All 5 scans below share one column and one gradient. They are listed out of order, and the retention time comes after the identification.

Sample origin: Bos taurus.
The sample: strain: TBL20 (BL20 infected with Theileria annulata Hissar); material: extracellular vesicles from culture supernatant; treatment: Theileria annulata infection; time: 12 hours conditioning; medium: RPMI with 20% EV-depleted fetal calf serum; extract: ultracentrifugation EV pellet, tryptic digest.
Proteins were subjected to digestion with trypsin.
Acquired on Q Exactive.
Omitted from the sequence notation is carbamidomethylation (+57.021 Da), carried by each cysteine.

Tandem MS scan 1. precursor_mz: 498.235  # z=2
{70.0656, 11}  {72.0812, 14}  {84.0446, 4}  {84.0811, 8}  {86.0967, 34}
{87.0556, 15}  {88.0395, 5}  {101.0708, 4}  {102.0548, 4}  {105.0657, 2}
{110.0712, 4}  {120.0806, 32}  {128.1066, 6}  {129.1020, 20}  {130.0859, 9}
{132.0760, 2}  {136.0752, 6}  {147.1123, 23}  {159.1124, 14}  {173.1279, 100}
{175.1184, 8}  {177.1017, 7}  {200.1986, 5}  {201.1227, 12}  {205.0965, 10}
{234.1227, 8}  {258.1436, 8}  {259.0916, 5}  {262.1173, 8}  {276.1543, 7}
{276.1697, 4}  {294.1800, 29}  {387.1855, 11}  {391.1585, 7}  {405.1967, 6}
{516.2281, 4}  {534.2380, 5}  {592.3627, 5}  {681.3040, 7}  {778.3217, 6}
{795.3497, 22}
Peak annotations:
84.0446 imm(E-H2O)
84.0811 imm(K-NH3)
86.0967 imm(L/I)
87.0556 imm(N)
102.0548 imm(E)
120.0806 imm(F)
129.1020 y1-H2O
130.0859 y1-NH3
147.1123 y1
173.1279 a2
201.1227 b2
234.1227 internal-NF-CO
258.1436 y2-H2O
259.0916 internal-EE
262.1173 internal-NF
276.1543 y2
387.1855 y3-H2O
391.1585 internal-NFE
405.1967 y3
516.2281 y4-H2O
534.2380 y4
681.3040 y5
778.3217 y6-NH3
795.3497 y6
Candidate peptides:
1) SINFEEEK, 99%
RT (min): 33.7

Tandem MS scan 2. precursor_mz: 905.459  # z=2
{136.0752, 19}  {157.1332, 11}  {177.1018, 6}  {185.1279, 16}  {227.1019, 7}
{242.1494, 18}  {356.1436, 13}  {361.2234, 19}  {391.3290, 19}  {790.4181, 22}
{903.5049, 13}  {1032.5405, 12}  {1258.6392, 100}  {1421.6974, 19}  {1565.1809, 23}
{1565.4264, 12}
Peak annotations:
136.0752 imm(Y)
157.1332 a2
185.1279 b2
227.1019 internal-PE
242.1494 b3
356.1436 internal-PEE
790.4181 y6
903.5049 y7
1032.5405 y8
1258.6392 y10
1421.6974 y11
Candidate peptides:
1) ALGFYPEEISLTWQR, 99%
RT (min): 71.1

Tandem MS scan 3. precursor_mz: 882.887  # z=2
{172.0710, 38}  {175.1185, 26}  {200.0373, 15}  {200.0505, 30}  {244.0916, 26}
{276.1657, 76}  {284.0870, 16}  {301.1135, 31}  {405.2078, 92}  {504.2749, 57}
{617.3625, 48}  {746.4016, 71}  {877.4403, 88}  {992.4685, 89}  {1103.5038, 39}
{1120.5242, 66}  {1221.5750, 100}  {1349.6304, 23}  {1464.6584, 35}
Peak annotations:
172.0710 b2
175.1185 y1
244.0916 internal-DQ
276.1657 y2
284.0870 b3-NH3
301.1135 b3
405.2078 y3
504.2749 y4
617.3625 y5
746.4016 y6
877.4403 y7
992.4685 y8
1103.5038 y9-NH3
1120.5242 y9
1221.5750 y10
1349.6304 y11
1464.6584 y12
Candidate peptides:
1) NGEDQTQDMELVETR, 99%
RT (min): 43.2

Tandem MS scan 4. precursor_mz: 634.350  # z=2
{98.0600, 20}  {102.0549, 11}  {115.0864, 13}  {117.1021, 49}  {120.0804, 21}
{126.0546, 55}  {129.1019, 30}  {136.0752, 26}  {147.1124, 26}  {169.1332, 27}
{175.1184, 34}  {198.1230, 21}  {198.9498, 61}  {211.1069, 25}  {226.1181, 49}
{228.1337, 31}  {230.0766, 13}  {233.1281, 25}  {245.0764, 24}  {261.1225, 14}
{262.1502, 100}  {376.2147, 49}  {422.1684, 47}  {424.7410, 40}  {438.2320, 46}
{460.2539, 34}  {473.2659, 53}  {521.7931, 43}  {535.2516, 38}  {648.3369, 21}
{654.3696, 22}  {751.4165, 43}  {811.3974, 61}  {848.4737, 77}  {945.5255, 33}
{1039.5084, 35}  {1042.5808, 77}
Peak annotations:
175.1184 y1
198.1230 a2
226.1181 b2
376.2147 y6++
424.7410 y7++
473.2659 y8++
521.7931 y9++
654.3696 y5
751.4165 y6
848.4737 y7
945.5255 y8
1042.5808 y9
Candidate peptides:
1) PQPPPPPVPWR, 99%
RT (min): 47.7

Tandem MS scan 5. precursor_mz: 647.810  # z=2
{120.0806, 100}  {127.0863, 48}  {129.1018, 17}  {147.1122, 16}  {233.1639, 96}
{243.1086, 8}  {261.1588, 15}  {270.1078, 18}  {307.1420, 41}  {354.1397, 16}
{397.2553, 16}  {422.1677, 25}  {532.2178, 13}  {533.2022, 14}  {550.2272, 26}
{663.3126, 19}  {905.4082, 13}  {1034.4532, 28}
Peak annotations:
120.0806 imm(F)
129.1018 y1-H2O
147.1122 y1
233.1639 a2
243.1086 internal-NQ
261.1588 b2
307.1420 y2
422.1677 y3
532.2178 y4-H2O
533.2022 y4-NH3
550.2272 y4
663.3126 y5
905.4082 y7
1034.4532 y8
Candidate peptides:
1) FIENQLQDCK, 90%
RT (min): 36.3